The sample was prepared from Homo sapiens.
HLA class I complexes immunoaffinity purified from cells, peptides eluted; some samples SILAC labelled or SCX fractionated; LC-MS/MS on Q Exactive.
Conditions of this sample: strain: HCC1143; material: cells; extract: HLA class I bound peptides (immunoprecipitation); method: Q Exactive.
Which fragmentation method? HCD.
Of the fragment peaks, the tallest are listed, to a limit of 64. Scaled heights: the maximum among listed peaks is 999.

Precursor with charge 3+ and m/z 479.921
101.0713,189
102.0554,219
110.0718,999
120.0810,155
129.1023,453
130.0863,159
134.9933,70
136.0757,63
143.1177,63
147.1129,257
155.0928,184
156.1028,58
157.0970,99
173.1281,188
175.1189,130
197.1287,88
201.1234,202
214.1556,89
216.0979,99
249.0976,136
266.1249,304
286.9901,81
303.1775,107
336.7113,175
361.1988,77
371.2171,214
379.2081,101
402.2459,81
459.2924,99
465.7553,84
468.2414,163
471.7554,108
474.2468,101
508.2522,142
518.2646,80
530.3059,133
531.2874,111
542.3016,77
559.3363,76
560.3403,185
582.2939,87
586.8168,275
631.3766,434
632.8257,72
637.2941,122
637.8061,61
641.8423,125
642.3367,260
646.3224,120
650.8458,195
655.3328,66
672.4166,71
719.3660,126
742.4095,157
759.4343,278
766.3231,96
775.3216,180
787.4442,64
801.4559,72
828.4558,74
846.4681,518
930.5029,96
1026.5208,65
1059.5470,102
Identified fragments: 147.11 [y1 +K], 559.34 [y4 +RQQ], 672.42 [y5 +L], 336.71 [y5++], 801.46 [y6 +E], 930.50 [y7 +E], 465.76 [y7++], 1059.55 [y8 +E], 586.82 [y9++ +L], 650.85 [y10++ +Q], 266.12 [b2 +HQ], 379.21 [b3 +L], 508.25 [b4 +E], 637.29 [b5 +E], 518.26 [b8++ +ELR], 582.29 [b9++ +Q], 646.32 [b10++ +Q], 129.10 [y1-H2O], 130.09 [y1-NH3], 542.30 [y4-NH3], 641.84 [y10-H2O++], 642.34 [y10-NH3++], 249.10 [b2-NH3], 361.20 [b3-H2O], 637.81 [b10-NH3++], 474.25 [p-NH3+++], 101.07 [immonium Q], 102.06 [immonium E], 110.07 [immonium H]
Possible identities:
#1 HQLEEELRQQK | confident
Chemical formula: C60H100N20O21; Theoretical neutral mass: 1436.7372 Da; Share of listed intensity explained: 52%; Cleavages seen: 10 of 10; Protein match: Targeting protein for Xklp2 (TPX2, Q9ULW0); Location: 610-620